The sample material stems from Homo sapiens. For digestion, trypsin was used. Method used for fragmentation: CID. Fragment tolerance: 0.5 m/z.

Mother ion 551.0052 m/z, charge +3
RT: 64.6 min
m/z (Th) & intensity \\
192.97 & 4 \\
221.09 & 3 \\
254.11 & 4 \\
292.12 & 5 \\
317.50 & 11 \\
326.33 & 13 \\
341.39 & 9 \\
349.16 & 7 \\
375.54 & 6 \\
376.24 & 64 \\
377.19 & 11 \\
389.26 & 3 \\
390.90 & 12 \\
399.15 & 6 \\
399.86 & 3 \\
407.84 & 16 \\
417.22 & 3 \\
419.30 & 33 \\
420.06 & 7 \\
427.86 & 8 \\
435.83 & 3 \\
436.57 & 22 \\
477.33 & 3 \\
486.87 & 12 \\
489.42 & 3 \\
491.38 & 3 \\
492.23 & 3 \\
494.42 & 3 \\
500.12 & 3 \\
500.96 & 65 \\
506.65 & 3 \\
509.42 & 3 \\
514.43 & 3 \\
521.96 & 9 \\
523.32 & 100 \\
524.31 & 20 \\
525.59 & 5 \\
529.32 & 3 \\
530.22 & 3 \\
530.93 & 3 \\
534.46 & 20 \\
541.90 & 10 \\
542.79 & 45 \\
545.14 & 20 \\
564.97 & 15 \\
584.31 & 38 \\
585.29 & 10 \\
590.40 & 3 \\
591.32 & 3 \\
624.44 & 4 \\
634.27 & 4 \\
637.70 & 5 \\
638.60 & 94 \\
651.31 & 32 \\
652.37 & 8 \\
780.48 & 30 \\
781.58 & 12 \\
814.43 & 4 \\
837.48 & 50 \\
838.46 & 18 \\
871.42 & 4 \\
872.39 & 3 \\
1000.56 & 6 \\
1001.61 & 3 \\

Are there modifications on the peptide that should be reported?
Yes, list a TMT 6/10/11-plex tag on the N-terminus and a TMT 6/10/11-plex tag on K11.

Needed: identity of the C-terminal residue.
Residue: lysine (K).

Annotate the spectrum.
376.24 → y1 +K(+229.16)
523.32 → y2 +F
651.31 → y3 +Q
326.33 → y3²⁺
814.43 → y4 +Y
407.84 → y4²⁺
871.42 → y5 +G
436.57 → y5²⁺
534.46 → y7²⁺ +PV
584.31 → b4
341.39 → b5²⁺ +P
780.48 → b6 +V
390.90 → b6²⁺
837.48 → b7 +G
419.30 → b7²⁺
1000.56 → b8 +Y
500.96 → b8²⁺
564.97 → b9²⁺ +Q
638.60 → b10²⁺ +F
545.14 → parent-H2O³⁺
377.19 → y1+i
524.31 → y2+i
585.29 → b4+i
652.37 → y3+i
781.58 → b6+i
838.46 → b7+i
1001.61 → b8+i

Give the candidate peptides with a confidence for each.
(+229.16)-LAGLPVGYQFK(+229.16) (prob. 0.99)